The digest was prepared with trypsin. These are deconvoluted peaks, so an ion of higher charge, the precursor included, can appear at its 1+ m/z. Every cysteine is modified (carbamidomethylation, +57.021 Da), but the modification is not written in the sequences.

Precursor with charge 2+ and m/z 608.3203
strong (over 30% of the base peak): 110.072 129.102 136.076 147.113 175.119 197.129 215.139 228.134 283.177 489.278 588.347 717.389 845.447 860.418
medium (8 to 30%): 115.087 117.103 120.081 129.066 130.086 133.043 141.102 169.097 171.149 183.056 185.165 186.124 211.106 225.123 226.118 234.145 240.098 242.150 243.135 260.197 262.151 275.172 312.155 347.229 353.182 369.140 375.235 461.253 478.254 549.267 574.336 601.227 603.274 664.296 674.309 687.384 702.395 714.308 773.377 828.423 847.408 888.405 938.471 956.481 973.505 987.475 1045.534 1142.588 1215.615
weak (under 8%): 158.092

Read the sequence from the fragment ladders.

Precursor (2+) at m/z 608.3203: neutral mass 1214.626 Da.

y ions in order from the C-terminus, measured from water plus a proton (19.018):
y1 175.119: +156.101 = R
y2 262.151: +87.032 = S
y3 375.235: +113.084 = L/I
y4 489.278: +114.043 = N
y5 588.347: +99.069 = V
y6 717.389: +129.042 = E
y7 845.447: +128.058 = Q
y8 973.505: +128.058 = Q
Beyond the last y ion, up to the whole peptide (MH+): 242.13 = a gap consistent with E + L/I, or K + N

Together the steps give {242.13}QQEVNLSR, with each open stretch written as its mass. Leu and Ile weigh the same, so both are written L.

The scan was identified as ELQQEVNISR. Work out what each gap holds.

242.13 = EL (calculated 242.127)
Calculated mass 1214.626 Da; observed 1214.626 Da.

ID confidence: 0.99
Identified fragments:
  158.092 y1-17
  175.119 y1
  215.139 a2
  225.123 b2-18
  243.135 b2
  262.151 y2
  353.182 b3-18
  375.235 y3
  478.254 y8-18(2+)
  489.278 y4
  588.347 y5
  717.389 y6
  828.423 y7-17
  845.447 y7
  956.481 y8-17
  973.505 y8